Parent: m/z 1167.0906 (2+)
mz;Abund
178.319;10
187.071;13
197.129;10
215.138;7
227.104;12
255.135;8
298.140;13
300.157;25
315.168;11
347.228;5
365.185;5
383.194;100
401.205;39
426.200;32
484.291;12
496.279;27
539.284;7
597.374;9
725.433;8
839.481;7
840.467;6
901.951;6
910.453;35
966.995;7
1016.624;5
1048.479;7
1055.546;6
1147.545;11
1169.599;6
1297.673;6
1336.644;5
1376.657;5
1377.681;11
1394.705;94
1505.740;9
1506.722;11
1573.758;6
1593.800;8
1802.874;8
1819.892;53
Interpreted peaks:
  347.228 y(3)
  484.291 y(4)
  597.374 y(5)
  725.433 y(7)
  839.481 y(8)
  1055.546 y(10)
  1169.599 y(11)
  1297.673 y(12)
  1394.705 y(13)
  1593.800 y(15)
  1819.892 y(17)
  910.453 y(17)^2
  966.995 y(18)^2
  187.071 b(2)
  300.157 b(3)
  401.205 b(4)
  1377.681 y(13)-17
  1505.740 y(14)-17
  1802.874 y(17)-17
  901.951 y(17)-17^2
  383.194 b(4)-18
  496.279 b(5)-18
  197.129 int. LT-18
  215.138 int. LT
  227.104 int. PE
  298.140 int. PEA
  426.200 int. PEAQ
Putative peptide: DALTLPEAQPQNSENGALHVTK, firm
Formula: C99H161N29O36
Precursor error: +0.3 ppm
Intensity explained: 85%
Backbone bonds with an ion: 14 of 21
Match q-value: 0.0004
Species: Homo sapiens
Observed mass: 2332.167 Da

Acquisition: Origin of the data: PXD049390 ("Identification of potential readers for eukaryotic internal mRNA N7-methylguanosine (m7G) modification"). Species of origin: Homo sapiens. Sample conditions: strain: HepG2; material: cell lysate; extract: biotinylated RNA probe streptavidin pull-down; fraction: gel band 03. The proteins underwent trypsin digestion. Note that the instrument was Orbitrap Fusion Lumos.